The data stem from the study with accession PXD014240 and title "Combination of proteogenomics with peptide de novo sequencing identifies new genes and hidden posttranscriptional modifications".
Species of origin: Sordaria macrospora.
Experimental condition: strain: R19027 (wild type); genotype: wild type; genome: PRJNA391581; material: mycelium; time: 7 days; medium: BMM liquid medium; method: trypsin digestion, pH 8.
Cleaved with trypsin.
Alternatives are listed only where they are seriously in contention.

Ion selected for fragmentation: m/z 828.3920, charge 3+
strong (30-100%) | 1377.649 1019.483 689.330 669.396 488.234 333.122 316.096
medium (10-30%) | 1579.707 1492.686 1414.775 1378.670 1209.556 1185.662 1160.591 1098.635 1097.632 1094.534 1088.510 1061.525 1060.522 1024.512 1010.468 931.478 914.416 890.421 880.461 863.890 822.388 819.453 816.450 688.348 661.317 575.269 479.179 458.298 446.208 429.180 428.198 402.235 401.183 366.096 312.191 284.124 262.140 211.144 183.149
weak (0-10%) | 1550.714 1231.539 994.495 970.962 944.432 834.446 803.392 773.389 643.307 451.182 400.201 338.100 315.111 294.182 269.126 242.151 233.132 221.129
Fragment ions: 183.15: internal LP-CO | 211.14: internal LP | 262.14: y2 | 269.13: b3-CH4SO | 284.12: internal DPA | 294.18: internal PLT-H2O | 312.19: internal PLT | 315.11: b3-H2O | 316.10: b3-NH3 | 333.12: b3 | 428.20: b4-H2O | 429.18: b4-NH3 | 446.21: b4 | 451.18: internal TFSD | 488.23: y4 | 575.27: y5 | 661.32: internal PLTFSD | 688.35: y6 | 689.33: y12++ | 816.45: y7 | 822.39: parent-H2O+++ | 863.89: y15++ | 914.42: y16++ | 931.48: y8 | 970.96: y17++ | 1010.47: y18-H2O++ | 1019.48: y18++ | 1088.51: b10-H2O | 1094.53: y9 | 1209.56: y10 | 1377.65: y12 | 1492.69: y13 | 1579.71: y14
Possible sequences:
1) QGM(+15.99)LPLTFSDPADYDKLSPEDK (prob. 0.99)
Calculated mass: 2482.1574 Da
Mass error: -1.3 ppm
Intensity explained: 62%
Cleavages seen: 16 of 21
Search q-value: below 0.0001
Species: Sordaria macrospora
Order not fixed by the main ion series: Q1-M3, P11-A12, P19-E20, D21-K22